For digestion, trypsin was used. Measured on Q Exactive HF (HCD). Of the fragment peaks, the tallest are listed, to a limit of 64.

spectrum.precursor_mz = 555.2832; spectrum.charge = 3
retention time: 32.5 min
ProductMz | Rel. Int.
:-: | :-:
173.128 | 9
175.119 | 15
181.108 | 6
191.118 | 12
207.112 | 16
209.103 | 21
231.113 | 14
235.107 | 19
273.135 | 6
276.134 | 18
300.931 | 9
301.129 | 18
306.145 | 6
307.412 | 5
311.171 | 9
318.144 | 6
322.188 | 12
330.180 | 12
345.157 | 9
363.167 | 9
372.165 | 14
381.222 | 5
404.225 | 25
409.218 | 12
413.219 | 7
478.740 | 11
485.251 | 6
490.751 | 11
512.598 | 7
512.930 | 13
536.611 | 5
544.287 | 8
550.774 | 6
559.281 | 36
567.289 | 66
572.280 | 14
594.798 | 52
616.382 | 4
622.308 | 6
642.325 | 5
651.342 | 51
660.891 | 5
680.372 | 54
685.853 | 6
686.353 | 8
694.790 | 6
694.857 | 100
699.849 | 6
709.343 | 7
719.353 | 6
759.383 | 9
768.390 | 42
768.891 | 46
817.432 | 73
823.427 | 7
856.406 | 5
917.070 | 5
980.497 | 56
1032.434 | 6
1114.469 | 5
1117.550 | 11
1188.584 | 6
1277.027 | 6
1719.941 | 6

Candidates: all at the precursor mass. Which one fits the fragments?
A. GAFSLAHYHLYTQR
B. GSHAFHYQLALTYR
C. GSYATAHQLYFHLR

GAFSLAHYHLYTQR, labeled A.

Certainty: confident
Peak labels: 175.12 is y_1 | 181.11 is internal-AH-CO | 207.11 is internal-FS-CO | 209.10 is internal-AH | 235.11 is internal-FS | 273.14 is internal-HY-CO | 276.13 is b_3 | 301.13 is internal-HY | 306.15 is internal-AFS | 322.19 is internal-LAH | 345.16 is b_4-H2O | 363.17 is b_4 | 372.17 is internal-AHY | 404.23 is y_3 | 409.22 is y_6 2+ | 485.25 is internal-LAHY | 490.75 is y_7 2+ | 512.60 is y_12 3+ | 559.28 is y_8 2+ | 567.29 is y_4 | 594.80 is y_9 2+ | 651.34 is y_10 2+ | 680.37 is y_5 | 685.85 is y_11-H2O 2+ | 686.35 is y_11-H2O 2+ iso1 | 694.86 is y_11 2+ | 759.38 is y_12-H2O 2+ | 768.39 is y_12 2+ | 768.89 is y_12 2+ iso1 | 817.43 is y_6 | 980.50 is y_7 | 1117.55 is y_8 | 1188.58 is y_9